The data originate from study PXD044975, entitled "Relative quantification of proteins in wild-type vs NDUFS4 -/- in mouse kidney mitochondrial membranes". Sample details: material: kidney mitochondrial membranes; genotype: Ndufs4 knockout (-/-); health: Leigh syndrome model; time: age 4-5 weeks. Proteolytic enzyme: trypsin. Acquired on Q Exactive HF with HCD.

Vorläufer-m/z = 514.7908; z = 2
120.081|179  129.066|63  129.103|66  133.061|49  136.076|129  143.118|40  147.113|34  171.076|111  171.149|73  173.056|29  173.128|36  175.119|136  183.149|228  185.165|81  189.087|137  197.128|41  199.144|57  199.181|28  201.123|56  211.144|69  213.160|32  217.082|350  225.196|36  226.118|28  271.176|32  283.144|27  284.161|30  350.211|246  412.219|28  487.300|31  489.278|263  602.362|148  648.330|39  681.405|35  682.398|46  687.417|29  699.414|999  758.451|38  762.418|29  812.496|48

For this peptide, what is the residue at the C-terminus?
That is arginine (R).

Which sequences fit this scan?
TDIPISNIR
Confidence: 99%

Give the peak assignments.
175.119 (y1) | 489.278 (y4) | 602.362 (y5) | 699.414 (y6) | 350.211 (y6(2+)) | 812.496 (y7) | 217.082 (b2) | 271.176 (y2-NH3) | 681.405 (y6-H2O) | 189.087 (a2) | 173.128 (int IS-CO) | 183.149 (int IP-CO) | 201.123 (int IS) | 211.144 (int IP) | 412.219 (int PISN)

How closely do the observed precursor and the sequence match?
By calculation the m/z is 514.7904, which means an error of +0.8 ppm.

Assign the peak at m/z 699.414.
m/z 699.414: y6, the last 6 residues (PISNIR), charge 1+.

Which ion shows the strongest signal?
It is y6 at m/z 699.414: the last 6 residues (PISNIR), charge 1+.